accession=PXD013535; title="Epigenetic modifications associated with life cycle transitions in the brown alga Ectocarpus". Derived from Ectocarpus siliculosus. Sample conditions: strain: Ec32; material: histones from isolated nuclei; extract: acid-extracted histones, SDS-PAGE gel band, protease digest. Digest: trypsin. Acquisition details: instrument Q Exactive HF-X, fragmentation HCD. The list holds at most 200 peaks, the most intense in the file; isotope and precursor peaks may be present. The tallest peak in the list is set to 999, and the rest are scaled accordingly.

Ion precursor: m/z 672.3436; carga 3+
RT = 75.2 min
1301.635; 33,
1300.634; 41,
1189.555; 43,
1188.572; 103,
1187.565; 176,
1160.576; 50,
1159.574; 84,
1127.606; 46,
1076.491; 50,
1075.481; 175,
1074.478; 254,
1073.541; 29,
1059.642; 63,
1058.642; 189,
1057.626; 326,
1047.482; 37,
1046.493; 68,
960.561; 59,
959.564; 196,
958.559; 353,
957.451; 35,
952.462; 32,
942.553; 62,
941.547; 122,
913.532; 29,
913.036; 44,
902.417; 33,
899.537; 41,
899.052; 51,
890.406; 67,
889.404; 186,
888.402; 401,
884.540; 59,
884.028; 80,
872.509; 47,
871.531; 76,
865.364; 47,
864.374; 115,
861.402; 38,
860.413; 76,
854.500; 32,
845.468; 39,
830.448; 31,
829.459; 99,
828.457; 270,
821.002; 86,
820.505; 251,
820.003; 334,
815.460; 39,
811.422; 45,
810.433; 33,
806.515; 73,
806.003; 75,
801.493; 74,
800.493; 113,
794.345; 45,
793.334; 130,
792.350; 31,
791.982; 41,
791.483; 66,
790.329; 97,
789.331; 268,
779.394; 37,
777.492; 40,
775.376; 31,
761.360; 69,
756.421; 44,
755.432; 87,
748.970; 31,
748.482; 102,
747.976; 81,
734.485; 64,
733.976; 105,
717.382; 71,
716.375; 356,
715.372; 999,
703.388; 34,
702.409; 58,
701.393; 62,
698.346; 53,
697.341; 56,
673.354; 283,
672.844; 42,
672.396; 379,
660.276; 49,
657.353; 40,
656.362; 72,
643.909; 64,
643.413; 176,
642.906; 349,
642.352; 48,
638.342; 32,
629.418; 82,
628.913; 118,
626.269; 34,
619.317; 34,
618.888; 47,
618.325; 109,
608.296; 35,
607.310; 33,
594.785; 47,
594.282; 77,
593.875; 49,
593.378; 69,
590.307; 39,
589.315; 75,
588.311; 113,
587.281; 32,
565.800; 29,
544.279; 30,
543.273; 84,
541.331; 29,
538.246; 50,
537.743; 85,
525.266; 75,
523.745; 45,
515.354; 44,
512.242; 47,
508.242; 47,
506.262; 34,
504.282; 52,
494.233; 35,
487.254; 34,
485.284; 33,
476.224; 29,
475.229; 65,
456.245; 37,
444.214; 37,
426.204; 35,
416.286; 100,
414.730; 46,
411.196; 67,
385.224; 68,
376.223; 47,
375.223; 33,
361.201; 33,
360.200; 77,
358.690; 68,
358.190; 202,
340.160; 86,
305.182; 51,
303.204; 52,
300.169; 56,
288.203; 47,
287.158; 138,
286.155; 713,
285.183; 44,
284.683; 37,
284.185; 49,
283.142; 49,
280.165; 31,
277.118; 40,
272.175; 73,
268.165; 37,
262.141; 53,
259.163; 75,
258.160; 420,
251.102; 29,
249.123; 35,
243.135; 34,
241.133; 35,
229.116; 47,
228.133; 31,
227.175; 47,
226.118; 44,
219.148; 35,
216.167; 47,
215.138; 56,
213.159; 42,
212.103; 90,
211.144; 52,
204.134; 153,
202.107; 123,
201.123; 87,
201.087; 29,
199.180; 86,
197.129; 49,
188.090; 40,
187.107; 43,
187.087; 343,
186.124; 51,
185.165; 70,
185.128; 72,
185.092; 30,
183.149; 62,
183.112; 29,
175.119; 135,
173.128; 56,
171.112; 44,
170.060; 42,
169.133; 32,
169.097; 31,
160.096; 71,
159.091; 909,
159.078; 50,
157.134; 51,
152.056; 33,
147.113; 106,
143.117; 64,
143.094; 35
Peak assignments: y1 at 147.11 | y2 at 204.13 | y3 at 305.18 | y4 at 376.22 | y5 at 504.28 | y6 at 618.33 | y7 at 715.37 | y7++ at 358.19 | y8 at 828.46 | y8++ at 414.73 | y9 at 941.55 | y10 at 1127.61 | b6 at 789.33 | b7 at 888.40 | b8 at 1074.48 | b8++ at 537.74 | b9 at 1187.57 | b9++ at 594.28 | b10 at 1300.63 | y2-H2O at 186.12 | y2-NH3 at 187.11 | y5-NH3 at 487.25 | y8-H2O at 810.43 | y8-NH3 at 811.42 | a7 at 860.41 | a8 at 1046.49 | a9 at 1159.57 | int PNQ at 340.16 | int PNQA at 411.20 | int PNQAT at 512.24 | immonium W at 159.09 | immonium W isotope at 160.10 | y7++ isotope at 358.69 | b8++ isotope at 538.25 | b9++ isotope at 594.79 | y7 isotope at 716.38 | y7 2nd isotope at 717.38 | b6 isotope at 790.33 | y8 isotope at 829.46 | b7 isotope at 889.40 | b7 2nd isotope at 890.41 | y9 isotope at 942.55 | b8 isotope at 1075.48 | b8 2nd isotope at 1076.49 | a9 isotope at 1160.58 | b9 isotope at 1188.57 | b10 isotope at 1301.64
Peptide call: MREGWEVWLLPNQATGK, 0.99
Precursor error: -0.2 ppm
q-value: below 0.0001
Protein: HTH La-type RNA-binding domain-containing protein (Esi_0028_0159, D8LK53)
Location: 204-220
Protein's organism: Ectocarpus siliculosus
Measured neutral mass: 2014.009 Da
Stretches of unproven order: M1-E6
Looks chimeric with: VWVSAGDIVLVGK, charge 2, m/z 671.89; its peaks: b2 at 286.16 | y3 at 303.20 | b3 at 385.22 | y4 at 416.29 | y5 at 515.35 | y10 at 958.56 | y11 at 1057.63